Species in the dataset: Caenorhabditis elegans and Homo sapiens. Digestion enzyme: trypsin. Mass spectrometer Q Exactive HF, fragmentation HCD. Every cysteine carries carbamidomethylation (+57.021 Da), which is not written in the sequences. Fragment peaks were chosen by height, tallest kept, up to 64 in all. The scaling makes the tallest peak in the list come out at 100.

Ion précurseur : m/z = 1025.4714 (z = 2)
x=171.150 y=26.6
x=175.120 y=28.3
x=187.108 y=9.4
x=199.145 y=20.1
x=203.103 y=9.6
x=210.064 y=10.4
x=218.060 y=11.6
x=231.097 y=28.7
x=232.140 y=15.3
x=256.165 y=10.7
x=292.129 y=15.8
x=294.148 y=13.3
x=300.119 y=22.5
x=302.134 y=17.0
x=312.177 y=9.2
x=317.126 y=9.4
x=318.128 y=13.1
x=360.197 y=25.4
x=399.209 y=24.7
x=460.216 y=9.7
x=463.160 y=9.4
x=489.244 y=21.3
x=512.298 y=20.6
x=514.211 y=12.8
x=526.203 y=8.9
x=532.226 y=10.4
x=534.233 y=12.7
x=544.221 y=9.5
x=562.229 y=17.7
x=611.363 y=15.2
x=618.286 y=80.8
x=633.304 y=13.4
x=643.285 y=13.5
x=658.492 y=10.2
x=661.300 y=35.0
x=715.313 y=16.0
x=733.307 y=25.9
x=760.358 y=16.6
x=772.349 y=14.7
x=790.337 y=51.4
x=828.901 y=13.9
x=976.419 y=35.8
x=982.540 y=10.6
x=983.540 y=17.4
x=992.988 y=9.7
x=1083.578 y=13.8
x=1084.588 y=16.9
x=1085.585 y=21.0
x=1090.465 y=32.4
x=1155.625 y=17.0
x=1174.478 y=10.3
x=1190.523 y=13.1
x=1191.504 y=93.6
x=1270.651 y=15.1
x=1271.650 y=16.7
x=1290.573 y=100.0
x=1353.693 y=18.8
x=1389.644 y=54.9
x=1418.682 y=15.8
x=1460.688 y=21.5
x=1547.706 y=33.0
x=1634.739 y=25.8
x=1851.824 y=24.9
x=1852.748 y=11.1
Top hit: VVGCSSAVVTNWGN[Deamidated]EEQGR
Confidence in the match: firm
PTMs: deamidation on N14; Calculated mass: 2048.9222 Da; Mass error: +3.0 ppm; Source protein: Small ribosomal subunit protein eS12 (rps-12, P49196); Organism: Caenorhabditis elegans; Precursor neutral mass: 2048.928 Da; Order not shown by the fragments: none
Ion assignments: y1 +R (175.120), y2 +G (232.140), y3 +Q (360.197), y4 +E (489.244), y5 +E (618.286), y6 +N[Deamidated] (733.307), y7 +G (790.337), y8 +W (976.419), y9 +N (1090.465), y10 +T (1191.504), y11 +V (1290.573), y12 +V (1389.644), y13 +A (1460.688), y14 +S (1547.706), y15 +S (1634.739), y17 +GC (1851.824), b2 +VV (199.145), b3 +G (256.165), b7 (661.300), b8 +V (760.358), y6-H2O (715.313), y10-NH3 (1174.478), b7-H2O (643.285), a2 (171.150), a7 (633.304), int(GC) (218.060), int(VGC) (317.126)